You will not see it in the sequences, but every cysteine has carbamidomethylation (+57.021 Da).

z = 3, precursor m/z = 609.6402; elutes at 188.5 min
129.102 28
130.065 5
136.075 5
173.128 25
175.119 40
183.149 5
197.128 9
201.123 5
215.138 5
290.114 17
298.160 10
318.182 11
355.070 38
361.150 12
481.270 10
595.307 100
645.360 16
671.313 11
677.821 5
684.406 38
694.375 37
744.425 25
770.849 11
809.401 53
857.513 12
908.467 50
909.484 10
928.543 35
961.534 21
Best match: LGFVDCNIVDVPWHR - 60% or LGFVDCNLVDVPWHR - 30%
The I/L forms fit the peaks equally well.
Measured neutral mass: 1825.899 Da
Assigned peaks for the leading candidate:
* 175.119 = y1
* 197.128 = VP internal
* 298.160 = y4++
* 318.182 = b3
* 595.307 = y4
* 694.375 = y5
* 809.401 = y6
* 908.467 = y7

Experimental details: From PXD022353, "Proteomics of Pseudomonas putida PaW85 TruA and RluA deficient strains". Organism(s): Pseudomonas putida KT2440. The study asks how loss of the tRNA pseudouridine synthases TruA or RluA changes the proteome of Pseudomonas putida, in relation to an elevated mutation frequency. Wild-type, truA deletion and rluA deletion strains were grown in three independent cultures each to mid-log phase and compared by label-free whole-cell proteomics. The sample: strain: PaW85 (KT2440 isogenic); material: whole cells; genotype: wild type; medium: M9 glucose + casamino acids; time: mid-log phase. The sample was digested using trypsin. Run on LTQ Orbitrap XL.